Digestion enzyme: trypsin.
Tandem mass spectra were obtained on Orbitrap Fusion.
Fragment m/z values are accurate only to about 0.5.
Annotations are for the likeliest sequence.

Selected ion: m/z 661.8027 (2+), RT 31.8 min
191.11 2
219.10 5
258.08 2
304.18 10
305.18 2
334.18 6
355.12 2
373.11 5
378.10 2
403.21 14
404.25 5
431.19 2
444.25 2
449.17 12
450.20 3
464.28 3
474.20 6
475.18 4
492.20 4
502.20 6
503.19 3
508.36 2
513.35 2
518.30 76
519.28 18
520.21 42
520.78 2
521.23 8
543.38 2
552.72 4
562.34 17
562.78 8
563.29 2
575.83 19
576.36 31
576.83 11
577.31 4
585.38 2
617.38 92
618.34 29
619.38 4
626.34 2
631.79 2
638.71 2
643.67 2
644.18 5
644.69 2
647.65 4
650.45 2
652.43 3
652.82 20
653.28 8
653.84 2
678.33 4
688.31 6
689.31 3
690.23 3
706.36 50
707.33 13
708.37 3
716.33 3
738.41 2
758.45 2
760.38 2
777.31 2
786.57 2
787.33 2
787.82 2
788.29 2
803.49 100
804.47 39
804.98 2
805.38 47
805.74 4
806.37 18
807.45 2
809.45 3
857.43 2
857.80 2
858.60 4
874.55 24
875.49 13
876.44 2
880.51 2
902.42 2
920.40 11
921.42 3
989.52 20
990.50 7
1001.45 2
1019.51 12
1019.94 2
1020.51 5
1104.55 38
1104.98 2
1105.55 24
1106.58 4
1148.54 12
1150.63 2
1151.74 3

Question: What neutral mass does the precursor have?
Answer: 1321.591 Da [(m/z − 1.00728) × 2].

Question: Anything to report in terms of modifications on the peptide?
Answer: No modification to report.

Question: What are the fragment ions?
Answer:
mz,ion
304.18,y2 +ER
403.21,y3 +V
518.30,y4 +D
617.38,y5 +V
803.49,y6 +W
874.55,y7 +A
989.52,y8 +D
1104.55,y9 +D
626.34,y10++ +F
219.10,b2 +AF
334.18,b3 +D
449.17,b4 +D
520.21,b5 +A
706.36,b6 +W
805.38,b7 +V
920.40,b8 +D
1019.51,b9 +V
1148.54,b10 +E
857.43,y7-NH3
431.19,b4-H2O
502.20,b5-H2O
688.31,b6-H2O
902.42,b8-H2O
1001.45,b9-H2O
191.11,a2
678.33,a6
652.82,precursor-H2O++
404.25,y3 M+1
450.20,b4 M+1
519.28,y4 M+1
618.34,y5 M+1
707.33,b6 M+1
804.47,y6 M+1
875.49,y7 M+1
921.42,b8 M+1
990.50,y8 M+1

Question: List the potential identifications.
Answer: AFDDAWVDVER [very strong]

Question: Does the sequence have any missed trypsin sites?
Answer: No, none.

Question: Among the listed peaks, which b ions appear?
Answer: b2, b3, b4, b5, b6, b7, b8, b9 and b10.